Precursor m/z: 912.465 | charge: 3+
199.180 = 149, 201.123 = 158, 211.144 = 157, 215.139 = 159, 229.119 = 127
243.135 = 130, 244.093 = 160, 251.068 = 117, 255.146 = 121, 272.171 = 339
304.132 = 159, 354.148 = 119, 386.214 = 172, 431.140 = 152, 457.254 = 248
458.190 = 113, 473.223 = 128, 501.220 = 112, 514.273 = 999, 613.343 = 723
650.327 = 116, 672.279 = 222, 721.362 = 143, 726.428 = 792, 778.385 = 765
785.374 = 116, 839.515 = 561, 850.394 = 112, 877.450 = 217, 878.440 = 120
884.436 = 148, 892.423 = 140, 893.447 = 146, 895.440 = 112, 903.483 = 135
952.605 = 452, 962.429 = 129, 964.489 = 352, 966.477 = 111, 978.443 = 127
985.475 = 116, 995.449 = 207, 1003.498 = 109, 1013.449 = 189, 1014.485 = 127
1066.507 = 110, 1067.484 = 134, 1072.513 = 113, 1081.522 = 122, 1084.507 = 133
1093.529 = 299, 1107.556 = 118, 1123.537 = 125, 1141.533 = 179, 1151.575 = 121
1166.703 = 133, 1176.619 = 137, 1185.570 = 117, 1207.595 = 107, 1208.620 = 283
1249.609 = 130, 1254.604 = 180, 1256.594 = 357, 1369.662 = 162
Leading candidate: SSYIM(ox)NSTIAGIEDADVLLIVGANPR
Certainty: 99%
Competing matches: -
Modified residues: oxidation on M5
Calculated monoisotopic mass: 2734.3847 Da
Matched intensity: 47%
Bonds covered: 13 of 25
Neutral mass: 2734.373 Da
Peaks accounted for: y5 at 514.27, y7 at 726.43, y6 at 613.34, y8 at 839.52, y9 at 952.61, y2 at 272.17, y4 at 457.25, b9-H2O at 995.45, b9 at 1013.45, b12 at 1254.60, b11 at 1141.53, y3 at 386.21, internal TI at 215.14, internal EDAD at 431.14, b10-NH3 at 1067.48, y11 at 1166.70, b10 at 1084.51, internal IE at 243.14, y2-NH3 at 255.15, a9 at 985.48, b10-H2O at 1066.51

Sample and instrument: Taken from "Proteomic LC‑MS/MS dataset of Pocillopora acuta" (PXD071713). The sample was obtained from Pocillopora acuta. The protease used was trypsin. For these measurements the instrument was Q Exactive HF and fragmentation was done by HCD.